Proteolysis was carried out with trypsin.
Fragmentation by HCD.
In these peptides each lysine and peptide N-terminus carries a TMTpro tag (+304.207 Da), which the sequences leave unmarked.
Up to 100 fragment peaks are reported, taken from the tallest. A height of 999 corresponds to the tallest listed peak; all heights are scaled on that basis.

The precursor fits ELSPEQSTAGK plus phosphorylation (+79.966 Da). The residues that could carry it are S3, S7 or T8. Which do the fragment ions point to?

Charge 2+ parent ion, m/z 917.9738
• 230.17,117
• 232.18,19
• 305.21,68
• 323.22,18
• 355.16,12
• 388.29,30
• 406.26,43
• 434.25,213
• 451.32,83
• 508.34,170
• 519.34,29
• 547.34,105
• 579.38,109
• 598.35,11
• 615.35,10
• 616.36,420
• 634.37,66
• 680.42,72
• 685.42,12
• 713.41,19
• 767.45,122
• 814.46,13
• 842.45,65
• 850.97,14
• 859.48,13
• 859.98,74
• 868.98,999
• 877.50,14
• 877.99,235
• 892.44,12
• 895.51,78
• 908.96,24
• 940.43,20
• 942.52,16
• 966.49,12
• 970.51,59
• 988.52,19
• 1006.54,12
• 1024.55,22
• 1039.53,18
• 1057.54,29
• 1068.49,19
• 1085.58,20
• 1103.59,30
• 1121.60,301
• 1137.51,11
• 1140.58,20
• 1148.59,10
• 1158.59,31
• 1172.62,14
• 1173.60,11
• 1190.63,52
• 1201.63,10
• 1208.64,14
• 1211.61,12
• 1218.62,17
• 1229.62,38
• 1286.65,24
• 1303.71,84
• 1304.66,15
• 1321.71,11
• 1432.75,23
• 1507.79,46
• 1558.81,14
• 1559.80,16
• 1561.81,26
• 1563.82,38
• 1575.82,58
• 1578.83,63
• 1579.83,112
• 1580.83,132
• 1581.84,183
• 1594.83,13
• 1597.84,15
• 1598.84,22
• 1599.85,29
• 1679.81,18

Take y5 at 767.45, y6 at 895.51 and y8 at 1121.60: this evidence fits S3 and not S7. What is seen for y5 at 767.45, y6 at 895.51 and y8 at 1121.60 fits S3 and does not fit T8. The modified site is S3, giving ELS[Phospho]PEQSTAGK.

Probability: 0.99
Peaks accounted for:
tag ion 305.21
int PEQ 355.16
a1 406.26
b1 434.25
y1 451.32
y2 508.34
a2 519.34
b2 547.34
y3 579.38
b3-H3PO4 616.36
y4 680.42
b4-H3PO4 713.41
y5 767.45
b5-H3PO4 842.45
precursor-H3PO4++ 868.98
y6-H2O 877.50
y6 895.51
precursor-H2O++ 908.96
b5 940.43
b6-H3PO4 970.51
y7-H2O 1006.54
y7 1024.55
b7-H3PO4 1057.54
b6 1068.49
y8-H2O 1103.59
y8 1121.60
b7-H2O 1137.51
b8-H3PO4 1158.59
y9-H3PO4 1190.63
b9-H3PO4 1229.62
b10-H3PO4 1286.65
y10-H3PO4 1303.71